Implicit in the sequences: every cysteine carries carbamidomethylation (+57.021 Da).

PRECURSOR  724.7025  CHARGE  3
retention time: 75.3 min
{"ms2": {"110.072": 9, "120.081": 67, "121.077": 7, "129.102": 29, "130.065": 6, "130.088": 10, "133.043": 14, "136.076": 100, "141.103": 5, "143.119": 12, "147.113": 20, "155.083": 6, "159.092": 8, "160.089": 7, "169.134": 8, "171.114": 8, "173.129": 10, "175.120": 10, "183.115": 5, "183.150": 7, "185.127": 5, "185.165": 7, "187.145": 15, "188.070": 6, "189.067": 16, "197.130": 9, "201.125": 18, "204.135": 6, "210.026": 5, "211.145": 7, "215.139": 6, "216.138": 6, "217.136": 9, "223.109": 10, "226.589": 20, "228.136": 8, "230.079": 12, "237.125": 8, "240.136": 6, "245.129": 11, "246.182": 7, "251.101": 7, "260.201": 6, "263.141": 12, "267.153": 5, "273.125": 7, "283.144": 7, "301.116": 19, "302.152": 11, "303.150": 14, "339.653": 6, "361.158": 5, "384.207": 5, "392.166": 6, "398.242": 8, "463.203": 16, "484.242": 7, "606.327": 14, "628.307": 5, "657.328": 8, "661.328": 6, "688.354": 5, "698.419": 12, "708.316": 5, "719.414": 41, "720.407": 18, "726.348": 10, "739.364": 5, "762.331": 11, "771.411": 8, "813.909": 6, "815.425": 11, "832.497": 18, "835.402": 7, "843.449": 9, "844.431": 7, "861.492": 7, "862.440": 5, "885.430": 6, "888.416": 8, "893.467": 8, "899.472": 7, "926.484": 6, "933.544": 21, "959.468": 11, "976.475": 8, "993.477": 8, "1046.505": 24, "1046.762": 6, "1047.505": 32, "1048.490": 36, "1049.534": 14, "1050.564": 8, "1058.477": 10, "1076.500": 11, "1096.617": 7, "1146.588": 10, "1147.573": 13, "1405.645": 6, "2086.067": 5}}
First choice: ISEKDLECTYTIICSIVK
Confidence: 99%
PTMs: only the fixed ones; Chemical formula: C94H158N22O32S2; Error: +0.1 ppm; Share of listed intensity explained: 31%; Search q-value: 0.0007; Precursor neutral mass: 2171.086 Da
Fragment matches: 129.10 (y1-H2O), 130.09 (y1-NH3), 133.04 (imm(C(cam))), 136.08 (imm(Y)), 147.11 (y1), 173.13 (a2), 183.12 (b2-H2O), 201.13 (b2), 215.14 (y4-NH3(2+)), 246.18 (y2), 361.16 (internal-ICS), 606.33 (y5), 719.41 (y6), 815.43 (b7), 832.50 (y7), 933.54 (y8), 1058.48 (b9-H2O), 1076.50 (b9), 1096.62 (y9)

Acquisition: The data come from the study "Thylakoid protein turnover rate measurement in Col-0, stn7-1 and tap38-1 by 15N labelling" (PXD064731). The sample under study is from Arabidopsis thaliana. Enzymatic digestion was performed using trypsin. Mass spectrometer Orbitrap Exploris 240, fragmentation HCD.